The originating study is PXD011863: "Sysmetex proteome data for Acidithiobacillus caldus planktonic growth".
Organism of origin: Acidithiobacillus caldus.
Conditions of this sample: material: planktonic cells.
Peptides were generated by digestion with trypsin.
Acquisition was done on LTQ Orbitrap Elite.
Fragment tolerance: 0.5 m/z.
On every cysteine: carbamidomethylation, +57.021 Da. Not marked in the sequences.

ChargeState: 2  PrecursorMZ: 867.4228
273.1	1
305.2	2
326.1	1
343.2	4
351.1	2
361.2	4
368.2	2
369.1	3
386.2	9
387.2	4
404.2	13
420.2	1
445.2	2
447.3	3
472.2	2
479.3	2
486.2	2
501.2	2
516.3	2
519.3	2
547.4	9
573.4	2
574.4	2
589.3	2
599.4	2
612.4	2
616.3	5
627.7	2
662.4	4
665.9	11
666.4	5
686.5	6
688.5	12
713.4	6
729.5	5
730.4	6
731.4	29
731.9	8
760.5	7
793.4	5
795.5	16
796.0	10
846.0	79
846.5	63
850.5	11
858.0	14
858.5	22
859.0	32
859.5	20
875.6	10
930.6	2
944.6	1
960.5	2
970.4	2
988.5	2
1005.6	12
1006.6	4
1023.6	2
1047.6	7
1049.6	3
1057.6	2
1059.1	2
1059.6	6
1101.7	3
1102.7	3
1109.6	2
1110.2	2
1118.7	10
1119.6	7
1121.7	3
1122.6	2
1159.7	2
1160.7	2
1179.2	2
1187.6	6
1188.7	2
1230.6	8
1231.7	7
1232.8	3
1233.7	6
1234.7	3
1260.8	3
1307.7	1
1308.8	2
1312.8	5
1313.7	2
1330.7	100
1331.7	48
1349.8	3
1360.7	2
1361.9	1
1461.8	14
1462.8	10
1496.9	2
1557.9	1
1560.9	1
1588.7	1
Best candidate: (+43.01)-TKMPDLNTQDLESAK
P(correct): 85%
Monoisotopic mass: 1732.8302 Da; Mass error: +0.5 ppm; Matched intensity: 46%; Cleavages seen: 8 of 14; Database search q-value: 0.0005; From protein: Large ribosomal subunit protein uL11 (rplK, A0A1E7YQN5); Location: 112-126; Taxon: Acidithiobacillus caldus; Order not fixed by the main ion series: N7-Q9, L11-K15
Annotation: {"386.2": "b3-H2O", "404.2": "b3", "547.4": "y5", "599.4": "b5-NH3", "616.3": "b5", "662.4": "y6", "665.9": "y12++", "729.5": "b6", "731.4": "y13++", "795.5": "y14++", "858.5": "p-H2O++", "1005.6": "y9", "1006.6": "y9 13C", "1101.7": "y10-NH3", "1102.7": "y10-NH3 13C", "1118.7": "y10", "1119.6": "y10 13C", "1159.7": "a10", "1187.6": "b10", "1188.7": "b10 13C", "1233.7": "y11", "1234.7": "y11 13C", "1312.8": "y12-H2O", "1330.7": "y12", "1331.7": "y12 13C", "1461.8": "y13", "1462.8": "y13 13C"}